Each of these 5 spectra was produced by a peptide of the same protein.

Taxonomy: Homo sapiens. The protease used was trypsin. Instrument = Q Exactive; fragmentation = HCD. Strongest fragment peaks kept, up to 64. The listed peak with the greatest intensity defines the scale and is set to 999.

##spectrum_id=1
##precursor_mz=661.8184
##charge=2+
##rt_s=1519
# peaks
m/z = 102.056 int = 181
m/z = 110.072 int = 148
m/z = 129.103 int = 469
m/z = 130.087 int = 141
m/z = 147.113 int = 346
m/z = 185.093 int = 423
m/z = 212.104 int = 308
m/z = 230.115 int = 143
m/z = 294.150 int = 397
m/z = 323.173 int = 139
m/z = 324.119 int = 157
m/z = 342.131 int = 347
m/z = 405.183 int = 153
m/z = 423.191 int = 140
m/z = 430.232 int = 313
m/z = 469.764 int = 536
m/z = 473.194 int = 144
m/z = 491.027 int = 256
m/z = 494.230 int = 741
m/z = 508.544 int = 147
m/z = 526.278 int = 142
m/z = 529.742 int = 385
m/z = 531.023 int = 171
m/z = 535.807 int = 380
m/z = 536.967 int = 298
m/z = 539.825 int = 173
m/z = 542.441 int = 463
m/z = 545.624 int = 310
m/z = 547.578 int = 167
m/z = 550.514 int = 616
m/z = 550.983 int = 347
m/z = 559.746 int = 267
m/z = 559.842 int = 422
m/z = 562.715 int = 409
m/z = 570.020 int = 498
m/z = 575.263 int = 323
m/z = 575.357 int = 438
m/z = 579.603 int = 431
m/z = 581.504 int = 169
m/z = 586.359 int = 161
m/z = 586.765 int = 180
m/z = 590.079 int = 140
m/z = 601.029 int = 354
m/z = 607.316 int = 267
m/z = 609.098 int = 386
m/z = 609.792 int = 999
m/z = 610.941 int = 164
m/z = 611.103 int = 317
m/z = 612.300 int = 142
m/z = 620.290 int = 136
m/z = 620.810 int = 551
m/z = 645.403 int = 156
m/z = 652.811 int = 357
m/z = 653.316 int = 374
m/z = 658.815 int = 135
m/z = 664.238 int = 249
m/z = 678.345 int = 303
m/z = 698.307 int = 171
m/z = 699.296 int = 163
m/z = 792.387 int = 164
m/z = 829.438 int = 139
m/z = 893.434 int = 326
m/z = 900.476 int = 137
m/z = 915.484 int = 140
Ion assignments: 102.056 immonium E, 129.103 y1-H2O, 130.087 y1-NH3, 147.113 y1, 212.104 b2-H2O, 230.115 b2, 294.150 y2, 342.131 b3-NH3, 405.183 y3-H2O, 423.191 y3, 430.232 y4-CH4SO, 494.230 y4, 607.316 y5, 652.811 parent-H2O²⁺, 653.316 parent-NH3²⁺, 678.345 y6, 698.307 b7-H2O, 699.296 b7-NH3, 792.387 y7, 893.434 y8, 900.476 y9-CH4SO
Putative peptide: QTEATNAIAEM[Oxidation]K (prob. 99%)

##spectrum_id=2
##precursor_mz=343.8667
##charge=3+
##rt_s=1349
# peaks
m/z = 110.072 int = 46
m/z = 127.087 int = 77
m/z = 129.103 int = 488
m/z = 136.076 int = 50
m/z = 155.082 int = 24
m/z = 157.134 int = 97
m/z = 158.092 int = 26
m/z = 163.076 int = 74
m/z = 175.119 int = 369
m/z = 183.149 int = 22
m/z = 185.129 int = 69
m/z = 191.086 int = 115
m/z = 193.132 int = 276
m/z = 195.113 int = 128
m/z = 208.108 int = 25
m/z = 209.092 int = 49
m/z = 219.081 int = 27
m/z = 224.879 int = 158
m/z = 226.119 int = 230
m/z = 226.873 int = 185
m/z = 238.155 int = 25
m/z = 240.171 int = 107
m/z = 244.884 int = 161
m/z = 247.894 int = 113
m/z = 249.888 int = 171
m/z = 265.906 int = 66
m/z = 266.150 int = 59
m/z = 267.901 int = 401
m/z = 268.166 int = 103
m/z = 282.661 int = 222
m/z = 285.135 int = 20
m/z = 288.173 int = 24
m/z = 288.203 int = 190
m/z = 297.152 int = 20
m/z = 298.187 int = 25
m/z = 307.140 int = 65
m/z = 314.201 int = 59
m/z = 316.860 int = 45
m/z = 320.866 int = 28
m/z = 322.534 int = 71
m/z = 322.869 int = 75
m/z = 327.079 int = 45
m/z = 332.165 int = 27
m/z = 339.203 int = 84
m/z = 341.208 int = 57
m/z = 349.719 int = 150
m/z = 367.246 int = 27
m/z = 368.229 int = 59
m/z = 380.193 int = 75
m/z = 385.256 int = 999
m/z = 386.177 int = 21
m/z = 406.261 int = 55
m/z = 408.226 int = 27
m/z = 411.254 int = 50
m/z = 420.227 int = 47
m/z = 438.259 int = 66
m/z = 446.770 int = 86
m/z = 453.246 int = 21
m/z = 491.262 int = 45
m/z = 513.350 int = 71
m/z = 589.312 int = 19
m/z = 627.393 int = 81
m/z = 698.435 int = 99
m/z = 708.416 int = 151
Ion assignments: 155.082 b2-CH4SO, 158.092 y1-NH3, 175.119 y1, 191.086 a2, 193.132 y3²⁺, 219.081 b2, 268.166 b3-CH4SO, 288.203 y2, 314.201 y5²⁺, 322.534 parent-CH4SO³⁺, 322.869 parent-CH4SO³⁺ iso1, 332.165 b3, 339.203 b4-CH4SO, 341.208 y6-NH3²⁺, 349.719 y6²⁺, 367.246 y3-H2O, 368.229 y3-NH3, 385.256 y3, 406.261 y7²⁺, 453.246 b5-CH4SO, 513.350 y4, 627.393 y5, 698.435 y6
Putative peptide: M[Oxidation]ALANKPLR (prob. 99%)

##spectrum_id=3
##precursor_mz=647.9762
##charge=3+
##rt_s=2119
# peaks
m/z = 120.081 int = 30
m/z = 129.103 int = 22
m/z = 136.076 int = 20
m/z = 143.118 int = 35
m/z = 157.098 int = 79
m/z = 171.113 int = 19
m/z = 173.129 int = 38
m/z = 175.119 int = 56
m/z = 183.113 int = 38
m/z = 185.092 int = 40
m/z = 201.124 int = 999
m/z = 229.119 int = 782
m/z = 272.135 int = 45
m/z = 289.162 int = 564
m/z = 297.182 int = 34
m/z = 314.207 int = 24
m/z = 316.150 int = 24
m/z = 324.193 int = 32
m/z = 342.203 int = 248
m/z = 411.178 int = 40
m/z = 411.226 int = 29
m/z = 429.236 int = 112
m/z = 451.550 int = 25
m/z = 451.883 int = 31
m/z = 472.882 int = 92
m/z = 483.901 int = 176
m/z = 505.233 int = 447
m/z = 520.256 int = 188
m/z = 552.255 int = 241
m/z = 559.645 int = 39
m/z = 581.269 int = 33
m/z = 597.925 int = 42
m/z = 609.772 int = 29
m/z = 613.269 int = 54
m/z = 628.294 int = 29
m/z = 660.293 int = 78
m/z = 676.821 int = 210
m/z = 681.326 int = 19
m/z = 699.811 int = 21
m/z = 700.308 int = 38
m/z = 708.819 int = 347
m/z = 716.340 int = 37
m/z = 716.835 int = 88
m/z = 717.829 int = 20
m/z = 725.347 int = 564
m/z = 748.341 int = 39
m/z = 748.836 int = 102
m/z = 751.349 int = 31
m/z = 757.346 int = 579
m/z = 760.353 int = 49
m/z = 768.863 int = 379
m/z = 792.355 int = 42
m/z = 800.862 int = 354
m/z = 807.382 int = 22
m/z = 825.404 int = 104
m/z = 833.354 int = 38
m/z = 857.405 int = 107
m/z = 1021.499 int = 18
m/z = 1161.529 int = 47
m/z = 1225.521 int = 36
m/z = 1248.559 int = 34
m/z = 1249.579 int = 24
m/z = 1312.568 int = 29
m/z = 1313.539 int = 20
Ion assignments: 157.098 int. SP-CO, 175.119 y1, 185.092 int. SP, 201.124 a2, 229.119 b2, 272.135 y2-NH3, 289.162 y2, 314.207 a3, 324.193 b3-H2O, 342.203 b3, 411.226 b4-H2O, 429.236 b4, 520.256 y9-CH4SO²⁺, 552.255 y9²⁺, 609.772 y10²⁺, 628.294 y11-CH4SO²⁺, 660.293 y11²⁺, 676.821 y12-CH4SO²⁺, 699.811 y12-H2O²⁺, 700.308 y12-NH3²⁺, 708.819 y12²⁺, 725.347 y13-CH4SO²⁺, 748.341 y13-H2O²⁺, 748.836 y13-NH3²⁺, 757.346 y13²⁺, 768.863 y14-CH4SO²⁺, 792.355 y14-NH3²⁺, 800.862 y14²⁺, 825.404 y15-CH4SO²⁺, 833.354 y7, 857.405 y15²⁺
Putative peptide: DLLSPPTDNRPGQM[Oxidation]DNR (prob. 98%)

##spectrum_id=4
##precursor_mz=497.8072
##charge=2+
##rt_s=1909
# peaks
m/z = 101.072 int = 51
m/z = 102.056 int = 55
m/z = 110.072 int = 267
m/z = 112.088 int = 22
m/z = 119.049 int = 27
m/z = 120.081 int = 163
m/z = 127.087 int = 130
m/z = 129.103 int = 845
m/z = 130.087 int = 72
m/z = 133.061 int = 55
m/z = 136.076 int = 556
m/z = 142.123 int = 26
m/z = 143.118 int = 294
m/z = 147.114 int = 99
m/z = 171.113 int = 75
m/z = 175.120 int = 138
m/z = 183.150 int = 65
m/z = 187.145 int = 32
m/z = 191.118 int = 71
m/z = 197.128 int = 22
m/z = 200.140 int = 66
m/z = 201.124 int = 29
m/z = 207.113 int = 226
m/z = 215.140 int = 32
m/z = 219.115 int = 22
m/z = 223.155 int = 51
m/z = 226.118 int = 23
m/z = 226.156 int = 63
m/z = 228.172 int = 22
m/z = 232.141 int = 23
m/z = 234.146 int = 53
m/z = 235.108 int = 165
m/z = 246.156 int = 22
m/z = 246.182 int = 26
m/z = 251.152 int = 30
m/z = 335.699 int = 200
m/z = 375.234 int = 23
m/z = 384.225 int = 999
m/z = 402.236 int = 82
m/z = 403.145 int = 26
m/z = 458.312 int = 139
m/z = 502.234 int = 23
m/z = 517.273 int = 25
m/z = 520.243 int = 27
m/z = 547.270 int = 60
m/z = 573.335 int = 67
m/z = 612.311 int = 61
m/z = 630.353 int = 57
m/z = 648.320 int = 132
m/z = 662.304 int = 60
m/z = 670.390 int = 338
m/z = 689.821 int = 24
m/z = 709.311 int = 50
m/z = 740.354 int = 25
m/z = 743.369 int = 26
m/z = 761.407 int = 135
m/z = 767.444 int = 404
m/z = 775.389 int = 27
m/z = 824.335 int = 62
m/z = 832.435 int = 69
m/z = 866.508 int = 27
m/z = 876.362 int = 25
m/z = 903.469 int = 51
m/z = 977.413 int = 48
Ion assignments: 112.088 immonium R-NH3, 175.120 y1, 228.172 b2, 335.699 y6²⁺, 384.225 y7²⁺, 402.236 b8-NH3²⁺, 458.312 y4, 573.335 y5, 670.390 y6, 767.444 y7, 866.508 y8
Putative peptide: KVPPDGLLR (prob. 99%)

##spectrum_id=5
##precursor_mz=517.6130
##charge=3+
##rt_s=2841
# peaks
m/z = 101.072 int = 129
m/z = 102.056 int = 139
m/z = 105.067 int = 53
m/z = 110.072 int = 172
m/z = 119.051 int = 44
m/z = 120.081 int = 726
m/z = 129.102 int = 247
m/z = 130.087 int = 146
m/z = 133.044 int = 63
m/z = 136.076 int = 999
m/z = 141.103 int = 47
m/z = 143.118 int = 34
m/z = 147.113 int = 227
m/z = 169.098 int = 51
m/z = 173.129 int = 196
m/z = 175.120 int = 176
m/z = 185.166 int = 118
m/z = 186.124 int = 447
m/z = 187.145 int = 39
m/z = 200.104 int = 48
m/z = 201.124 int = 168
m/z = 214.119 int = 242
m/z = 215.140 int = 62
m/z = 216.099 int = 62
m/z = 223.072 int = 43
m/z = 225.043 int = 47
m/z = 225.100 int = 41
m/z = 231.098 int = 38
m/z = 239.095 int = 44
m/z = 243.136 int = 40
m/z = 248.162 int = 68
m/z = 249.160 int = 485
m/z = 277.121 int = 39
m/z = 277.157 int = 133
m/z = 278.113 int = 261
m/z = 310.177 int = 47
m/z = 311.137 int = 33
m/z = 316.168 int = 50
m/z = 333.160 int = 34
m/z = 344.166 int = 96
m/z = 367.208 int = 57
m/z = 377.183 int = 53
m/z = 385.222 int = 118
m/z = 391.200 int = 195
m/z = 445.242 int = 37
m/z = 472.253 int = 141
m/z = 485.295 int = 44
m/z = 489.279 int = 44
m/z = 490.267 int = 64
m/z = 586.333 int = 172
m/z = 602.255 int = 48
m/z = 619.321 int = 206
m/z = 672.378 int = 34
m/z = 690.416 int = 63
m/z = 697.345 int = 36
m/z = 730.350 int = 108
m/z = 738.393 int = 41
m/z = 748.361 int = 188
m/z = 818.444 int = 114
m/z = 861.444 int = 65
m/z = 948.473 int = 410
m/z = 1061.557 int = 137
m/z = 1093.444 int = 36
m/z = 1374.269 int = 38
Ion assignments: 102.056 immonium E, 110.072 immonium H, 120.081 immonium F, 129.102 y1-H2O, 130.087 y1-NH3, 136.076 immonium Y, 147.113 y1, 173.129 int. IS-CO, 186.124 int. NV-CO, 201.124 int. IS, 214.119 int. NV, 215.140 int. LE-CO, 225.100 int. SH, 243.136 int. LE, 248.162 y2, 249.160 a2, 277.121 int. EF, 277.157 b2, 278.113 int. YN, 367.208 y3-H2O, 377.183 int. YNV, 385.222 y3, 391.200 b3, 472.253 y4, 490.267 b4, 586.333 b5-NH3, 619.321 y5, 672.378 b6-H2O, 730.350 y6-H2O, 748.361 y6, 861.444 y7, 948.473 y8, 1061.557 y9
Putative peptide: LYNVISLEFSHTK (prob. 99%)

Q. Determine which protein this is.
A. Lysine-specific demethylase 2B (KDM2B, Q8NHM5).

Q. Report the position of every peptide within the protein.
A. LYNVISLEFSHTK (170-182), QTEATNAIAEMK (211-222), KVPPDGLLR (784-792), MALANKPLR (879-887), DLLSPPTDNRPGQMDNR (1193-1209).

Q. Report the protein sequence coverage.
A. A total of 60 of 1336 residues (4%).